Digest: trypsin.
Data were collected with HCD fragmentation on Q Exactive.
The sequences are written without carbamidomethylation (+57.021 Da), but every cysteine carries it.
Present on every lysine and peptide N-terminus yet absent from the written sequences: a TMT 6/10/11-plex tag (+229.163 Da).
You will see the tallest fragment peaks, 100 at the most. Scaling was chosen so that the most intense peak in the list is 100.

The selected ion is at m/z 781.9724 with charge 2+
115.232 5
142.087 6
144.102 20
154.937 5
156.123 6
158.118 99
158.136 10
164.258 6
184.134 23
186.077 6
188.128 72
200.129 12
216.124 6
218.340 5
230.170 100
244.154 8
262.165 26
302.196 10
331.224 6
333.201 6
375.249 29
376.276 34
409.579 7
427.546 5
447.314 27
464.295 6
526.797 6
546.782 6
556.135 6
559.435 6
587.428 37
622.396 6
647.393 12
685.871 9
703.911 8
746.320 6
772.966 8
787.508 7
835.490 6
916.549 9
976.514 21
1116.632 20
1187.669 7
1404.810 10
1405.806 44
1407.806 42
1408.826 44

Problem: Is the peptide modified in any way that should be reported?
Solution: Nope.

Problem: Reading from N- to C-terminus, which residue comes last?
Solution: Lysine (K).

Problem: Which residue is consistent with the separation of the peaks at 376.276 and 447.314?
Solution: A residue mass of 71.037, that of alanine (A), matches the observed gap of 71.038.

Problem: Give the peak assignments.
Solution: 376.276 [y1]; 447.314 [y2]; 647.393 [y4]; 976.514 [y7]; 587.428 [b1]; 787.508 [b3]; 916.549 [b4]; 1116.632 [b6]; 1187.669 [b7]; 559.435 [a1]; 772.966 [precursor-H2O++]; 230.170 [cleaved tag]

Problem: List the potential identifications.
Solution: KAEEAEAK
Match confidence: fairly confident, 95%
Close rivals: n/a